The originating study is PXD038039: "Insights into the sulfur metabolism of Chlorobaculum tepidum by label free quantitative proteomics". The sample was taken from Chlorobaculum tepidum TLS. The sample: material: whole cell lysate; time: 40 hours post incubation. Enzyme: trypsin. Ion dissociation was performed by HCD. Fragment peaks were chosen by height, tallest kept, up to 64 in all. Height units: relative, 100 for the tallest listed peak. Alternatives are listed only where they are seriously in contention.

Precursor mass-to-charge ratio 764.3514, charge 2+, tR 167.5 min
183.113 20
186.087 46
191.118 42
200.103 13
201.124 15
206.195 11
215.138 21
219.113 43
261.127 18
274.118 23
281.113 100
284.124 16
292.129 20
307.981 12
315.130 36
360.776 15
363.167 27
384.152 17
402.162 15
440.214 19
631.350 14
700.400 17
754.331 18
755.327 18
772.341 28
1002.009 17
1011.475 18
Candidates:
#1 NAESLDAALGSFAFD: strong, 90%
Modifications: none | Molecular formula: C67H98N16O25 | Share of listed intensity explained: 74% | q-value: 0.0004 | Protein match: Spermatogenesis-associated protein 20-like TRX domain-containing protein (CT1279, Q8KCX8) | Residues: 696-710 | Observed mass: 1526.688 Da | Order not fixed by the main ion series: N1-A2, L5-A8, L9-A13, F14-D15
Interpreted peaks: 183.113: internal SL-H2O | 186.087: b2 | 191.118: internal FA-CO | 201.124: internal SL | 219.113: internal FA | 274.118: internal GSF-H2O | 281.113: y2 | 292.129: internal GSF | 315.130: b3 | 363.167: internal GSFA | 384.152: b4-H2O | 402.162: b4 | 754.331: b8-H2O | 755.327: b8-NH3 | 772.341: b8 | 1011.475: b11-H2O